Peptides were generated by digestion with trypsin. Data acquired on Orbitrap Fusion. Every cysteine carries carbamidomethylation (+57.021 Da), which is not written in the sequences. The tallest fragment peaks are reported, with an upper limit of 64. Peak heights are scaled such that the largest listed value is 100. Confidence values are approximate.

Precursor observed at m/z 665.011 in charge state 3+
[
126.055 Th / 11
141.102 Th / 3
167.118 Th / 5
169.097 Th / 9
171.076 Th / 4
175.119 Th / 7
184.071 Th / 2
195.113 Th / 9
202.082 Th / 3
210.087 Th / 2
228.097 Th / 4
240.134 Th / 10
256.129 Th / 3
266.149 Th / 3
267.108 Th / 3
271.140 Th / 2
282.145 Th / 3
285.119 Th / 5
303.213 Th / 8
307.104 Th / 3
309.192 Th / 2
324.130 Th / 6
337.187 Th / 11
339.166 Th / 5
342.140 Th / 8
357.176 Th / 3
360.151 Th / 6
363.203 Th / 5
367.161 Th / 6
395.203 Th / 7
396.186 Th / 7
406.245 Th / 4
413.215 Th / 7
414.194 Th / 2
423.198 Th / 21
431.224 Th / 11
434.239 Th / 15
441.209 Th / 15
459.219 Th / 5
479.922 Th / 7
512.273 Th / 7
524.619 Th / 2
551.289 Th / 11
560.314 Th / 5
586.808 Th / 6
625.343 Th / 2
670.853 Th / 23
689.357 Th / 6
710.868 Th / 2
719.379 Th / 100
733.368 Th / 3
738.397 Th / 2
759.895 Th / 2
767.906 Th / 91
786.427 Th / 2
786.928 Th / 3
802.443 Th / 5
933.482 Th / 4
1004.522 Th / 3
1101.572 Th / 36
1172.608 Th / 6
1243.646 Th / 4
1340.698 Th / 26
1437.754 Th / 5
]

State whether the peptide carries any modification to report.
No modifications to list.

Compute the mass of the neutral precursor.
1992.011 Da, i.e. (m/z − 1.00728) × 3.

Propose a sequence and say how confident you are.
GGSTGVPPPAAPAMIEQEKR
P(correct): 99%

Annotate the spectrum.
141.10  int. PA-28
167.12  int. PP-28
169.10  int. PA
175.12  y1
184.07  b3-18
195.11  int. PP
202.08  b3
240.13  int. PAA
266.15  int. PPA
285.12  b4-18
303.21  y2
337.19  int. PPAA
342.14  b5-18
360.15  b5
363.20  int. PPPA
431.22  a6
434.24  int. PPPAA
441.21  b6-18
459.22  b6
551.29  y9^2
560.31  y4
586.81  y10^2
670.85  y12^2
689.36  y5
710.87  y13-17^2
719.38  y13^2
767.91  y14^2
802.44  y6
933.48  y7
1004.52  y8
1101.57  y9
1172.61  y10
1243.65  y11
1340.70  y12
1437.75  y13

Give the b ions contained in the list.
b3, b5 and b6.

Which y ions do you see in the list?
y1, y2, y4, y5, y6, y7, y8, y9, y10, y11, y12, y13 and y14.

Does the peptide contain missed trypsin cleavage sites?
It contains 1, located after K19.

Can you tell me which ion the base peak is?
The ion y13^2 gives the peak at m/z 719.379; it corresponds to the last 13 residues (PPAAPAMIEQEKR), charge 2+.